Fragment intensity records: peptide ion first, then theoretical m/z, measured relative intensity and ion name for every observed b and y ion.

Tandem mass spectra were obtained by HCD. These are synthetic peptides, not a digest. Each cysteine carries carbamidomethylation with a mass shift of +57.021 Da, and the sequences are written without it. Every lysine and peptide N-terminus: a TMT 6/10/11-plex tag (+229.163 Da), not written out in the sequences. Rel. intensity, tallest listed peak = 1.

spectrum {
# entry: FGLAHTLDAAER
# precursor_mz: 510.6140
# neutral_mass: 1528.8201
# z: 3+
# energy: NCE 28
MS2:
175.119   0.16 [y1], 304.162   0.01 [y2], 375.199   0.05 [y3],
377.239   0.02 [b1], 378.224   0.65 [b5^2], 428.748   0.58 [b6^2],
434.260   0.05 [b2], 446.236   0.34 [y4], 456.730   0.22 [y8^2],
485.290   0.07 [b7^2], 492.249   0.03 [y9^2], 542.803   0.23 [b8^2],
547.344   0.24 [b3], 561.263   0.51 [y5], 577.302   0.02 [y11^2],
578.322   0.09 [b9^2], 613.840   0.05 [b10^2], 618.381   1.00 [b4],
674.347   0.51 [y6], 678.361   0.07 [b11^2], 755.440   0.05 [b5],
775.394   0.69 [y7], 912.453   0.03 [y8]
}

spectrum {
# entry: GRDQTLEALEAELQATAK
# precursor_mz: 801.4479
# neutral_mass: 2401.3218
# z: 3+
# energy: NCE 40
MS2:
279.664   0.08 [b3^2], 287.192   0.02 [b1], 376.276   1.00 [y1],
394.217   0.04 [b5^2], 447.313   0.36 [y2], 450.759   0.09 [b6^2],
515.280   0.51 [b7^2], 548.361   0.45 [y3], 550.799   0.59 [b8^2],
558.320   0.09 [b3], 607.341   0.40 [b9^2], 619.398   0.52 [y4],
671.862   0.90 [b10^2], 707.380   0.48 [b11^2], 747.456   0.26 [y5],
771.902   0.38 [b12^2], 860.540   0.13 [y6], 892.473   0.04 [b14^2],
900.510   0.05 [b6], 989.583   0.08 [y7], 1029.553   0.23 [b7],
1060.620   0.07 [y8], 1100.590   0.14 [b8], 1213.674   0.07 [b9],
1342.716   0.11 [b10], 1413.754   0.05 [b11], 1542.796   0.07 [b12]
}

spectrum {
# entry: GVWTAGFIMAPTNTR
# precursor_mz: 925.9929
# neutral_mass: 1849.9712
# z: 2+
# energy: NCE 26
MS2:
175.119   0.25 [y1], 276.167   0.05 [y2], 287.192   0.26 [b1],
386.260   1.00 [b2], 572.339   0.51 [b3], 588.310   0.57 [y5],
659.347   0.27 [y6], 673.387   0.40 [b4], 744.424   0.42 [b5],
790.388   0.28 [y7], 801.446   0.23 [b6], 903.472   0.26 [y8],
948.514   0.33 [b7], 1050.540   0.07 [y9], 1061.598   0.24 [b8],
1107.562   0.30 [y10], 1178.599   0.21 [y11], 1192.639   0.18 [b9],
1263.676   0.27 [b10], 1279.646   0.22 [y12], 1465.726   0.17 [y13]
}

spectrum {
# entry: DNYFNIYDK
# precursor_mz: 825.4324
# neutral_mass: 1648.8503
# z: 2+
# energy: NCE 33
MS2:
345.197   0.32 [b1], 376.276   1.00 [y1], 459.240   0.24 [b2],
491.303   0.19 [y2], 622.303   0.26 [b3], 654.366   0.29 [y3],
767.450   0.11 [y4], 769.372   0.18 [b4], 881.493   0.15 [y5],
883.415   0.32 [b5], 996.499   0.17 [b6], 1028.561   0.11 [y6],
1159.562   0.05 [b7], 1191.625   0.04 [y7], 1274.589   0.19 [b8],
1305.668   0.06 [y8]
}

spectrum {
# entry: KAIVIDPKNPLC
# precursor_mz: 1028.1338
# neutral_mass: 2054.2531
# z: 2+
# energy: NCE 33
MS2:
179.048   0.18 [y1], 292.133   0.04 [y2], 389.185   0.05 [y3],
549.868   0.05 [b6^2], 587.428   0.25 [b1], 658.465   0.11 [b2],
771.549   0.18 [b3], 777.023   0.16 [b8^2], 834.045   0.45 [b9^2],
860.486   0.04 [y5], 870.618   0.15 [b4], 882.571   0.05 [b10^2],
939.113   0.16 [b11^2], 957.539   1.00 [y6], 983.702   0.09 [b5],
1072.566   0.05 [y7], 1098.729   0.98 [b6], 1185.650   0.04 [y8],
1284.718   0.04 [y9]
}

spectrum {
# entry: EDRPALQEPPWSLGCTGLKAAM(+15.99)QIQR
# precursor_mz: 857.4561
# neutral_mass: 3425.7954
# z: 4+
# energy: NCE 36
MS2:
175.119   0.25 [y1], 315.674   0.10 [b3^2], 359.213   0.10 [b1],
474.240   0.15 [b2], 520.290   0.20 [b7^2], 544.320   0.05 [y4],
584.812   1.00 [b8^2], 630.341   0.05 [b3], 633.338   0.45 [b9^2],
681.864   0.10 [b10^2], 753.736   0.25 [y18^3], 762.393   0.05 [y6],
774.904   0.15 [b11^2], 811.439   0.05 [y12^2], 818.420   0.30 [b12^2],
833.430   0.10 [y7], 839.950   0.10 [y13^2], 865.465   0.20 [b19^3],
874.962   0.10 [b13^2], 889.144   0.10 [b20^3], 896.492   0.05 [y14^2],
903.473   0.15 [b14^2], 912.823   0.10 [b21^3], 940.008   0.10 [y15^2],
1004.521   0.05 [b23^3], 1033.048   0.05 [y16^2], 1039.573   0.10 [b7],
1081.574   0.15 [y17^2], 1130.101   0.25 [y18^2], 1168.616   0.40 [b8]
}

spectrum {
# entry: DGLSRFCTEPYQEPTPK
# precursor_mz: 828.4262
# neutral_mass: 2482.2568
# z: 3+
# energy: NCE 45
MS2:
237.168   0.04 [y2^2], 345.197   0.18 [b1], 376.276   0.31 [y1],
379.722   0.05 [b5^2], 402.219   0.11 [b2], 453.256   0.02 [b6^2],
473.328   1.00 [y2], 515.303   0.19 [b3], 533.271   0.01 [b7^2],
574.376   0.08 [y3], 583.795   0.03 [b8^2], 602.335   0.09 [b4],
648.316   0.12 [b9^2], 671.429   0.15 [y4], 696.843   0.08 [b10^2],
758.436   0.03 [b5], 778.374   0.04 [b11^2], 800.472   0.02 [y5],
842.404   0.04 [b12^2], 905.504   0.01 [b6], 1166.583   0.01 [b8],
1295.625   0.04 [b9], 1555.741   0.01 [b11]
}

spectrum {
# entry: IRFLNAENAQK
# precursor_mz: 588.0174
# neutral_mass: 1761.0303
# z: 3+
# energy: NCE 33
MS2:
250.181   0.10 [b2^2], 252.671   0.07 [y2^2], 288.189   0.06 [y3^2],
323.716   0.04 [b3^2], 343.254   0.04 [b1], 345.211   0.04 [y4^2],
376.276   0.74 [y1], 380.258   0.04 [b4^2], 437.279   0.18 [b5^2],
445.251   0.02 [y6^2], 472.798   0.16 [b6^2], 499.355   0.02 [b2],
504.334   0.71 [y2], 537.319   0.94 [b7^2], 575.371   0.61 [y3],
594.340   1.00 [b8^2], 629.859   0.44 [b9^2], 689.414   0.54 [y4],
693.888   0.21 [b10^2], 710.399   0.03 [y10^2], 759.508   0.02 [b4],
818.457   0.13 [y5], 873.551   0.05 [b5], 889.494   0.05 [y6],
944.588   0.05 [b6], 1003.537   0.02 [y7], 1073.630   0.10 [b7],
1116.621   0.01 [y8], 1187.673   0.05 [b8], 1258.711   0.05 [b9],
1386.769   0.02 [b10]
}

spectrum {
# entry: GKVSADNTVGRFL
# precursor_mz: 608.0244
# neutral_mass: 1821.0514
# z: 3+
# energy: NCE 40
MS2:
132.102   0.07 [y1], 279.170   0.24 [y2], 287.192   0.10 [b1],
322.728   0.17 [b2^2], 372.263   0.14 [b3^2], 415.779   0.21 [b4^2],
435.271   0.05 [y3], 451.297   0.14 [b5^2], 461.243   0.02 [y8^2],
492.293   0.14 [y4], 508.811   1.00 [b6^2], 565.832   0.55 [b7^2],
591.361   0.12 [y5], 616.356   0.48 [b8^2], 665.890   0.12 [b9^2],
692.409   0.07 [y6], 694.401   0.21 [b10^2], 806.452   0.48 [y7],
921.479   0.07 [y8], 992.516   0.02 [y9], 1016.614   0.02 [b6],
1079.548   0.10 [y10], 1178.616   0.05 [y11]
}

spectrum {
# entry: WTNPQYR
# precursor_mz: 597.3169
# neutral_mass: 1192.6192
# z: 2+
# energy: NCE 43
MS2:
175.119   0.85 [y1], 338.182   0.18 [y2], 416.250   0.45 [b1],
466.241   0.03 [y3], 517.297   0.41 [b2], 563.294   0.43 [y4],
631.340   1.00 [b3], 677.337   0.13 [y5], 728.393   0.05 [b4],
778.384   0.23 [y6], 856.451   0.09 [b5]
}

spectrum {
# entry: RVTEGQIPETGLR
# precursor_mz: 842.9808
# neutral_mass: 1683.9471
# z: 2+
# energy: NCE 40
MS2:
175.119   1.00 [y1], 345.224   0.08 [y3], 386.271   0.28 [b1],
446.272   0.49 [y4], 450.759   0.25 [b6^2], 507.301   0.13 [b7^2],
672.367   0.25 [y6], 715.430   0.10 [b4], 772.451   0.13 [b5],
785.452   0.11 [y7], 900.510   0.43 [b6], 970.532   0.31 [y9],
1013.594   0.13 [b7], 1099.574   0.10 [y10], 1200.622   0.24 [y11],
1239.689   0.10 [b9], 1299.690   0.21 [y12]
}